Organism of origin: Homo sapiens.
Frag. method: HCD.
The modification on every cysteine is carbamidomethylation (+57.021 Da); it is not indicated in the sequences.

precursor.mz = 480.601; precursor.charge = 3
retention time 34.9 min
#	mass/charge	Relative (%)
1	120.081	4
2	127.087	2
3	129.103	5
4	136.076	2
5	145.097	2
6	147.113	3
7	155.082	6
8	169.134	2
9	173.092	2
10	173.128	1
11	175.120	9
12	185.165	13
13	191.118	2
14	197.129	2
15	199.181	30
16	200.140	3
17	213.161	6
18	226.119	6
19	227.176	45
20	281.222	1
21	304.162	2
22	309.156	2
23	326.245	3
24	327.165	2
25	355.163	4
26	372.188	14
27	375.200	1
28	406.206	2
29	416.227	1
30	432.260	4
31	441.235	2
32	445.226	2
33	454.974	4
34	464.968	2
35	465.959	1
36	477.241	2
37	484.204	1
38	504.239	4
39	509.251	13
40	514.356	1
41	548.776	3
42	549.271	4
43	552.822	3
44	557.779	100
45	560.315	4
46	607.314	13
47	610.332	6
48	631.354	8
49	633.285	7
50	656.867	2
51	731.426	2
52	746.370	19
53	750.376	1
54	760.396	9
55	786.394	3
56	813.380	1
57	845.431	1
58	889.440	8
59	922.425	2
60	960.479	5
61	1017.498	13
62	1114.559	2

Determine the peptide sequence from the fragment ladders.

Precursor (3+) at m/z 480.601: neutral mass 1438.781 Da.

In the y series, reading runs from the C-terminus and begins at water plus a proton (19.018):
y1 175.120: +156.102 = R
y2 304.162: +129.042 = E
y3 432.260: +128.098 = K
y4 560.315: +128.055 = Q
y5 631.354: +71.039 = A
y6 760.396: +129.042 = E
y7 889.440: +129.044 = E
y8 960.479: +71.039 = A
y9 1017.498: +57.019 = G
y10 1114.559: +97.061 = P
Remainder from the last y ion to MH+: 325.23 = an unassigned stretch

b series read N-terminus first; origin at a proton (1.007):
b2 227.176: +226.169 = perhaps L/I + L/I
b3 326.245: +99.069 = V

Reading, N- to C-terminus: [226.169]VPGAEEAQKER (unresolved stretches are given as masses).

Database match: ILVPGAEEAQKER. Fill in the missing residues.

IL accounts for the 226.169 gap (calc. 226.168).
Peptide mass: 1438.778 Da (calculated).

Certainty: almost certain, 99%
Fragment matches: 127.09 (PG-CO internal), 155.08 (PG internal), 169.13 (VP-CO internal), 175.12 (y1), 185.17 (LV-CO internal), 197.13 (VP internal), 199.18 (a2), 213.16 (LV internal), 226.12 (PGA internal), 227.18 (b2), 304.16 (y2), 326.25 (b3), 355.16 (PGAE internal), 372.19 (y6-NH3++), 432.26 (y3), 445.23 (y7++), 484.20 (PGAEE internal), 509.25 (y9++), 548.78 (y10-H2O++), 549.27 (y10-NH3++), 557.78 (y10++), 560.32 (y4), 607.31 (y11++), 631.35 (y5), 760.40 (y6), 889.44 (y7), 960.48 (y8), 1017.50 (y9), 1114.56 (y10)